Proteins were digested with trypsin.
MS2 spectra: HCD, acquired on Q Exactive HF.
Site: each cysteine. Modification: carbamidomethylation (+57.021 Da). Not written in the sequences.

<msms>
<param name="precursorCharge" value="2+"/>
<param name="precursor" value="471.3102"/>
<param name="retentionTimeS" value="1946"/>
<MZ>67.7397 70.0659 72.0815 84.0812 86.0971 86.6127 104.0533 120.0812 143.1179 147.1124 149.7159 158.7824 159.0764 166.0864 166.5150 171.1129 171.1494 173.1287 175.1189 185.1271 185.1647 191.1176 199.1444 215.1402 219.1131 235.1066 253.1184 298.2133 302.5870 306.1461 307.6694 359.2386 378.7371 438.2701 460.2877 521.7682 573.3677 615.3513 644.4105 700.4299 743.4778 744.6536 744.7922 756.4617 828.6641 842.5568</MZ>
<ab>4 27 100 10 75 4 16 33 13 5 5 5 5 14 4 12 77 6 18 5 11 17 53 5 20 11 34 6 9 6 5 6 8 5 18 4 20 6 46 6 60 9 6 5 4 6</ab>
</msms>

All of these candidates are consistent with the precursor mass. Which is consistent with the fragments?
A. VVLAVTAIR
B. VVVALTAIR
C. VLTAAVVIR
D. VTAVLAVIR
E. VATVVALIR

B, peptide VVVALTAIR.

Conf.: high, 99%
Fragment matches: 72.0815: V immonium | 86.0971: L/I immonium | 143.1179: internal-VA-CO | 171.1129: internal-VA | 171.1494: a(2)+ | 175.1189: y(1)+ | 185.1271: internal-AL | 199.1444: b(2)+ | 215.1402: internal-LT | 298.2133: b(3)+ | 359.2386: y(3)+ | 460.2877: y(4)+ | 573.3677: y(5)+ | 644.4105: y(6)+ | 743.4778: y(7)+ | 842.5568: y(8)+